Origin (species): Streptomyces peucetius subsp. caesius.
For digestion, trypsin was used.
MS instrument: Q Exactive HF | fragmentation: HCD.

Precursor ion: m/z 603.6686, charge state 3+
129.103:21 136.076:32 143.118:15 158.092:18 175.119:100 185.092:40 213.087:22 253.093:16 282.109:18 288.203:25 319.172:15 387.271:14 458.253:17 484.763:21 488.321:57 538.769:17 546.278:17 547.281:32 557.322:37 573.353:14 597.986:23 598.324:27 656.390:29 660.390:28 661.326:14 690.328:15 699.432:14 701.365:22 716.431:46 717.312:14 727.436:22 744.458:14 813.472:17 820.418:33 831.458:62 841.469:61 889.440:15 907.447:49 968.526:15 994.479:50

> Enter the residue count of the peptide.
16 residues.

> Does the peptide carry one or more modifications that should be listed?
Modifications to report: none.

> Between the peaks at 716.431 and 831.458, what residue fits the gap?
The gap comes to 115.027. The residue that fits is aspartate (D), residue mass 115.027.

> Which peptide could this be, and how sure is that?
RFPGVVANHDIDITVR
Posterior probability: 99%
Alternatives: none close

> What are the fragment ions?
- y1-NH3, 158.092
- y1, 175.119
- internal HD, 253.093
- b4, 458.253
- y8^2, 484.763
- y4, 488.321
- b10-NH3^2, 538.769
- b10^2, 547.281
- b5, 557.322
- prec-NH3^3, 597.986
- prec-NH3^3 M+1, 598.324
- b6, 656.390
- a7, 699.432
- y6, 716.431
- b7, 727.436
- a8, 813.472
- y7, 831.458
- b8, 841.469
- y8, 968.526

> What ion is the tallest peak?
m/z 175.119 is y1: the last residue (R), charge 1+.